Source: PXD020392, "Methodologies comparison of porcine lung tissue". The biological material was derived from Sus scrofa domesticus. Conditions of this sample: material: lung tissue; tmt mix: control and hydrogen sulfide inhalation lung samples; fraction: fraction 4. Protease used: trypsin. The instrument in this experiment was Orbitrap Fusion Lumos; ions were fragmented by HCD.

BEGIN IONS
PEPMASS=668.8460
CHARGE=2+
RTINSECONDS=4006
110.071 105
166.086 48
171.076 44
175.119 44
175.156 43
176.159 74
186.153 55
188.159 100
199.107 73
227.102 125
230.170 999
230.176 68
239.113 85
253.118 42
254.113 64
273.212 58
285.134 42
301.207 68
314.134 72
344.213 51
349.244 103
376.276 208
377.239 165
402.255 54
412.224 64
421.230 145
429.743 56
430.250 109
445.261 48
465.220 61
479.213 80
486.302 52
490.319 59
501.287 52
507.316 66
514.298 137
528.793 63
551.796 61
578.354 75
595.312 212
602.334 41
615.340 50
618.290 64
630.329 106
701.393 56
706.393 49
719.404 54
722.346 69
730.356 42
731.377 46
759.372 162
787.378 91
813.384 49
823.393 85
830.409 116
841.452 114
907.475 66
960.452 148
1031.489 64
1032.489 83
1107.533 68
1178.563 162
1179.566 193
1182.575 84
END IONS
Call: [TMT6plex]-FHTSRPESF
Estimated confidence: 0.99
Modified residues: a TMT 6/10/11-plex tag on the N-terminus | Formula: C58[13C]4H90N15[15N]O17 | Theoretical neutral mass: 1335.6774 Da | Error: +0.0 ppm | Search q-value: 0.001 | Observed mass: 1335.677 Da | Specificity: one end was not made by the enzyme
Peak labels:
y1	166.086
y2	253.118
y4	479.213
y6	722.346
y7	823.393
y8	960.452
b1	377.239
b2	514.298
b3	615.340
b5++	429.743
y5-NH3	618.290
b5-NH3	841.452
b5-NH3++	421.230
a1	349.244
a2	486.302
int(PES)	314.134
H immonium	110.071
tag ion	230.170